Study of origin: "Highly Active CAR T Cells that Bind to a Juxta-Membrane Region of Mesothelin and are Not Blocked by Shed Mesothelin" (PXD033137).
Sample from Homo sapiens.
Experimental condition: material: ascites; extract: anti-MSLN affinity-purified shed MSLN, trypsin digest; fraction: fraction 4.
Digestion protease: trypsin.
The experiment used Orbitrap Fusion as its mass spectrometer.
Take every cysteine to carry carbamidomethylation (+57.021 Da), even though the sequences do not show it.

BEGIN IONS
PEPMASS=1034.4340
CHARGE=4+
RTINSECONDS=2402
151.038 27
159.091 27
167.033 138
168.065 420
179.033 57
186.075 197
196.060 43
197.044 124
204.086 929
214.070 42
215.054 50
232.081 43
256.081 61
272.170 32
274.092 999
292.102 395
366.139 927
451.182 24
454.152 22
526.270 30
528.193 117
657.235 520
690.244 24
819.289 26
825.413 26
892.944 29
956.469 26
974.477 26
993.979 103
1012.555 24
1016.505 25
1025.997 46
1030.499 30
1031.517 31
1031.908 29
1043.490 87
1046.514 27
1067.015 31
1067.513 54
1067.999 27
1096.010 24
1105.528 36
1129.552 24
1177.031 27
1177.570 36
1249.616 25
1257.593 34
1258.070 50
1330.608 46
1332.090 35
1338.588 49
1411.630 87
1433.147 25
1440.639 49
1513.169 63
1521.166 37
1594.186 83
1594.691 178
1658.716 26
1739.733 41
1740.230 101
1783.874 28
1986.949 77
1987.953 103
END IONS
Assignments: y4 = 526.270; y7 +DLA = 825.413; y8 +M = 956.469; y9 +S = 1043.490; HexNAc-2H2O oxonium = 168.065; HexNAc-H2O oxonium = 186.075; HexNAc oxonium = 204.086; NeuAc-H2O oxonium = 274.092; NeuAc oxonium = 292.102; HexHexNAc oxonium = 366.139; Hex2HexNAc oxonium = 528.193; HexHexNAcNeuAc oxonium = 657.235; Y1^2 = 993.979; Y1+Fuc^2 = 1067.015; Y4^2 = 1257.593; Y5^2 = 1338.588; Y0 = 1783.874; Y1 = 1986.949; Y1+Fuc^2 13C = 1067.513; Y1 13C = 1987.953
Possible identities:
1. ALSQQN(HexNAc4Hex5Fuc1NeuAc2)VSMDLATFMK 90%
PTMs: an N-glycan of composition HexNAc4Hex5Fuc1NeuAc2 on N6
Elemental formula: C166H272N26O90S2
Calculated mass: 4133.6948 Da
Precursor error: +2.9 ppm
Intensity explained: 72%
Cleavages seen: 4 of 15
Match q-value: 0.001
Precursor neutral mass: 4133.707 Da
Order taken from the database: A1-V7, D10-A12, T13-K16